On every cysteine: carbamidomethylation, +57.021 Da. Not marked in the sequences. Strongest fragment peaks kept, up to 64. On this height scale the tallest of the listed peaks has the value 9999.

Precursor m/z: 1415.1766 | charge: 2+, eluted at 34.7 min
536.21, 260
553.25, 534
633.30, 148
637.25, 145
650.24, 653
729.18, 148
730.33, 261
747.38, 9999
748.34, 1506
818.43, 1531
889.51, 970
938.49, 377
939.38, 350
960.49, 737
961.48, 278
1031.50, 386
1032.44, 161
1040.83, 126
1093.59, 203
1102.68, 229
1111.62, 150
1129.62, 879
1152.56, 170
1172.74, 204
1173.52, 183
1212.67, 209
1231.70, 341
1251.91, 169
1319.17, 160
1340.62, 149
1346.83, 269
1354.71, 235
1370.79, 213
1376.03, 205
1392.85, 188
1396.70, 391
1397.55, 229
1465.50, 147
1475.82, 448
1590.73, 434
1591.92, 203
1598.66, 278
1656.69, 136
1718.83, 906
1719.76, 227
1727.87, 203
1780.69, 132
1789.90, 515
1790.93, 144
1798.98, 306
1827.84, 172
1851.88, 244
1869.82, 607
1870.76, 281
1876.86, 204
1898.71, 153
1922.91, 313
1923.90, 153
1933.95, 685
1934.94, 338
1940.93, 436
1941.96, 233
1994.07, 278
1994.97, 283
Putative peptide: LAAANAAAGGGAGSAGADEDEAAAAAPPPPPSR, confident, 99%
Precursor error: +2.2 ppm | Protein's organism: Chlamydomonas reinhardtii | Order not shown by the fragments: L1-A12, G16-A17, P29-R33
Explained peaks:
536.21, 260 y5-NH3+
553.25, 534 y5+
633.30, 148 none
637.25, 145 none
650.24, 653 y6+
729.18, 148 none
730.33, 261 y7-NH3+
747.38, 9999 y7+
748.34, 1506 y7+ isotope
818.43, 1531 y8+
889.51, 970 y9+
938.49, 377 none
939.38, 350 none
960.49, 737 y10+
961.48, 278 y10+ isotope
1031.50, 386 none
1032.44, 161 none
1040.83, 126 none
1093.59, 203 b15-H2O+
1102.68, 229 y12+
1111.62, 150 none
1129.62, 879 none
1152.56, 170 none
1172.74, 204 none
1173.52, 183 none
1212.67, 209 none
1231.70, 341 y13+
1251.91, 169 none
1319.17, 160 none
1340.62, 149 none
1346.83, 269 y14+
1354.71, 235 b18+
1370.79, 213 none
1376.03, 205 none
1392.85, 188 none
1396.70, 391 none
1397.55, 229 none
1465.50, 147 none
1475.82, 448 y15+
1590.73, 434 y16+
1591.92, 203 y16+ isotope
1598.66, 278 b20+
1656.69, 136 none
1718.83, 906 y18+
1719.76, 227 y18+ isotope
1727.87, 203 b21+
1780.69, 132 none
1789.90, 515 y19+
1790.93, 144 y19+ isotope
1798.98, 306 b22+
1827.84, 172 none
1851.88, 244 b23-H2O+
1869.82, 607 b23+
1870.76, 281 b23+ isotope
1876.86, 204 y20+
1898.71, 153 none
1922.91, 313 b24-H2O+
1923.90, 153 none
1933.95, 685 y21+
1934.94, 338 y21+ isotope
1940.93, 436 b24+
1941.96, 233 b24+ isotope
1994.07, 278 b25-H2O+
1994.97, 283 none

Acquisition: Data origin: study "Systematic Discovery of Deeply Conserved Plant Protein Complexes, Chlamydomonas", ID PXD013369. The sample is from Chlamydomonas reinhardtii. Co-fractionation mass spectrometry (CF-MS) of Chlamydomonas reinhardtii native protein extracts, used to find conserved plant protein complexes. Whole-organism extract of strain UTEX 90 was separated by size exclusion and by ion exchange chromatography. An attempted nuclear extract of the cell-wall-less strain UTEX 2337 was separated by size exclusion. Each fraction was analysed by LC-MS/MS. Sample details: run type: fraction series; material: whole cells; fraction: 50. Digestion of the proteins employed trypsin. Precursor fragmentation: CID. Fragment tolerance: 0.5 m/z.